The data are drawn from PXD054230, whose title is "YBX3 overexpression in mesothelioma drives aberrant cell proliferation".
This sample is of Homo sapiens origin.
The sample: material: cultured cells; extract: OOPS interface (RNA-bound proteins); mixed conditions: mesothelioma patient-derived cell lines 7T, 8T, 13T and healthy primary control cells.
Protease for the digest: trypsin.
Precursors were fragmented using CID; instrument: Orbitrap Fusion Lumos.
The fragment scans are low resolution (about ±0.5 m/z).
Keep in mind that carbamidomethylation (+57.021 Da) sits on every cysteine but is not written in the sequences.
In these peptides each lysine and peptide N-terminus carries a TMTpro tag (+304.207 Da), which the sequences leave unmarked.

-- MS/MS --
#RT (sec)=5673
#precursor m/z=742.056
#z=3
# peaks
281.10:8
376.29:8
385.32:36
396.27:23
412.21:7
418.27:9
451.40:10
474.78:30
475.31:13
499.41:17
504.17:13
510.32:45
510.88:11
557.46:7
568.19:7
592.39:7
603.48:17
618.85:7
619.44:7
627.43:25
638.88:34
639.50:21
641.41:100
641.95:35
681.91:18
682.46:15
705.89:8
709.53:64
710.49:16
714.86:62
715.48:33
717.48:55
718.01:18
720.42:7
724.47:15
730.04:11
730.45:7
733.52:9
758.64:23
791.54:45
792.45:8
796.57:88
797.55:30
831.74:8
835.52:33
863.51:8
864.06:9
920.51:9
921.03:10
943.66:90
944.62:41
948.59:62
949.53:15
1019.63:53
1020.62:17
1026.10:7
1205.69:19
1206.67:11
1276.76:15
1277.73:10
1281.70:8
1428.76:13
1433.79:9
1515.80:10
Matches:
#1 ATENDIAN(+0.98)FFSPLNPIR: fairly high
Modified residues: deamidation on N8
Monoisotopic mass: 2223.1496 Da
Cleavages seen: 11 of 16
Protein match: Heterogeneous nuclear ribonucleoprotein H3 (HNRNPH3, P31942)
Organism: Homo sapiens
Precursor neutral mass: 2223.146 Da
Explained peaks: 641.41 [b9²⁺] | 943.66 [y8] | 796.57 [y7] | 709.53 [y6] | 948.59 [b6] | 714.86 [b10²⁺] | 1019.63 [b7] | 510.32 [b7²⁺] | 944.62 [y8 M+1] | 385.32 [y3] | 638.88 [y11²⁺] | 835.52 [b5] | 797.55 [y7 M+1] | 758.64 [b11²⁺] | 1205.69 [y10] | 603.48 [y10²⁺] | 1020.62 [b7 M+1] | 499.41 [y4] | 710.49 [y6 M+1] | 1276.76 [y11] | 949.53 [b6 M+1] | 1428.76 [b10] | 1206.67 [y10 M+1] | 1277.73 [y11 M+1] | 1515.80 [b11] | 418.27 [b5²⁺] | 920.51 [b14²⁺] | 863.51 [b13²⁺] | 1281.70 [b9] | 705.89 [b10-H2O²⁺] | 376.29 [b1] | 568.19 [b8²⁺] | 720.42 [b4]